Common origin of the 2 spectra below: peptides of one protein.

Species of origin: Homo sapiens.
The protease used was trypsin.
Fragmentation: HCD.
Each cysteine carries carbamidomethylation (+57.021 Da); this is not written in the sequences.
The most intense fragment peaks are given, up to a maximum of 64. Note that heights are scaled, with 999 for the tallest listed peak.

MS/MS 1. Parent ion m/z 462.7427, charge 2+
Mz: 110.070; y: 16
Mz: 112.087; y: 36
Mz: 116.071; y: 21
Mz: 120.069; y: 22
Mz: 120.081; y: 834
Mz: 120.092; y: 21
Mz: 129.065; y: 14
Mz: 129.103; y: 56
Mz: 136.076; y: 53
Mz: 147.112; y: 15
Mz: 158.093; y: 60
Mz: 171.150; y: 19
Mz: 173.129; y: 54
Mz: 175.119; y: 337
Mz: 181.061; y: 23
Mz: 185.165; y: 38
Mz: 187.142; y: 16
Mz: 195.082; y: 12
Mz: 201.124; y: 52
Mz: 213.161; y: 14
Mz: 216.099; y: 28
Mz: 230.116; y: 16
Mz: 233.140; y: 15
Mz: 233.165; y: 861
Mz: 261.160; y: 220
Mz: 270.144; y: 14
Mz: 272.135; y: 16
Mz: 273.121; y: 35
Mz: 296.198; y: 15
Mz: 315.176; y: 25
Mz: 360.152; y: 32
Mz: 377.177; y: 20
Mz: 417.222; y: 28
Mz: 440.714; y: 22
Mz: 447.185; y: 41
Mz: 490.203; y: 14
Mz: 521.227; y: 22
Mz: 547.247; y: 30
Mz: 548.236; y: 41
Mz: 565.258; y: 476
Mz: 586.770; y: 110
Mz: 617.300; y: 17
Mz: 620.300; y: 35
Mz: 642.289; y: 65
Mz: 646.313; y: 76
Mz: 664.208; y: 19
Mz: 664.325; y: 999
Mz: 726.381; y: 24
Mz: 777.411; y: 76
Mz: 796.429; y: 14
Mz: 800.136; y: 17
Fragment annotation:
  175.119 y1 +R
  377.177 y3 +SD
  565.258 y5 +TS
  664.325 y6 +V
  777.411 y7 +I
  261.160 b2 +FI
  158.093 y1-NH3
  272.135 y2-H2O
  273.121 y2-NH3
  360.152 y3-NH3
  447.185 y4-NH3
  547.247 y5-H2O
  548.236 y5-NH3
  646.313 y6-H2O
  233.165 a2
  173.129 internal VT-CO
  185.165 internal IV-CO
  201.124 internal VT
  213.161 internal IV
  112.087 immonium R-NH3
  120.081 immonium F
Putative peptide: FIVTSSDR
Confidence: 0.99
Competing matches: nothing close

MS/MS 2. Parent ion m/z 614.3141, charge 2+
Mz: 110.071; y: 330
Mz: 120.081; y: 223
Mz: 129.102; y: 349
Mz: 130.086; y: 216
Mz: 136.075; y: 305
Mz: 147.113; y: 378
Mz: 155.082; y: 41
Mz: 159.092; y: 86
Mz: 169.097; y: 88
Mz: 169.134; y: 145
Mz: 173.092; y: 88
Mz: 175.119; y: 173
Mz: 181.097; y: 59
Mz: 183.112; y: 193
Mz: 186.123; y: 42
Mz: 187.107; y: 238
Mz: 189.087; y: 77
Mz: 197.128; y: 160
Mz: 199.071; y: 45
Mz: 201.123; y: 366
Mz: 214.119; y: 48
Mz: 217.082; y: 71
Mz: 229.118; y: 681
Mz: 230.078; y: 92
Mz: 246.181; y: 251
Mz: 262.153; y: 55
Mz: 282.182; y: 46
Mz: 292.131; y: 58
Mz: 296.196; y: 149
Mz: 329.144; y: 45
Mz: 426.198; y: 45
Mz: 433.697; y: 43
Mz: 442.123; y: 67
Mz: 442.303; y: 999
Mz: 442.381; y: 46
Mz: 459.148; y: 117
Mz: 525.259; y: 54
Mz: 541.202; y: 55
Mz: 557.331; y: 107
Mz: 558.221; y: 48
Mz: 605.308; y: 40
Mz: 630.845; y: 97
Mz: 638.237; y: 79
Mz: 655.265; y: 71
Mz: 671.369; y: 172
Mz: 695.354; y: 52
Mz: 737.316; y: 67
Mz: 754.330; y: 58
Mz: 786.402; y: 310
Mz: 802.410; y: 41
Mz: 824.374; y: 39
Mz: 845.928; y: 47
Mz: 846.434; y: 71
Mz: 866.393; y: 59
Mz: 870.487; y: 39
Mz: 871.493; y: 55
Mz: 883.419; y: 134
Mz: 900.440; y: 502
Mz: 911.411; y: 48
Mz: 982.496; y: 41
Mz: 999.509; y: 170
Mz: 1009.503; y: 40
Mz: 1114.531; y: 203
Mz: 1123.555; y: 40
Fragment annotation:
  147.113 y1 +K
  246.181 y2 +V
  442.303 y4 +PV
  557.331 y5 +D
  671.369 y6 +N
  786.402 y7 +D
  900.440 y8 +N
  999.509 y9 +V
  1114.531 y10 +D
  229.118 b2 +LD
  129.102 y1-H2O
  130.086 y1-NH3
  883.419 y8-NH3
  201.123 a2
  605.308 prec-H2O^2
  169.134 internal PV-CO
  186.123 internal VN-CO
  197.128 internal PV
  214.119 internal VN
  230.078 internal ND
  296.196 internal PVV
  329.144 internal DVN
  426.198 internal NDPV
  459.148 internal NDND
Putative peptide: LDVNDNDPVVK
Confidence: 0.99
Competing matches: nothing close

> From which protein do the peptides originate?
Protocadherin Fat 4 (FAT4, Q6V0I7).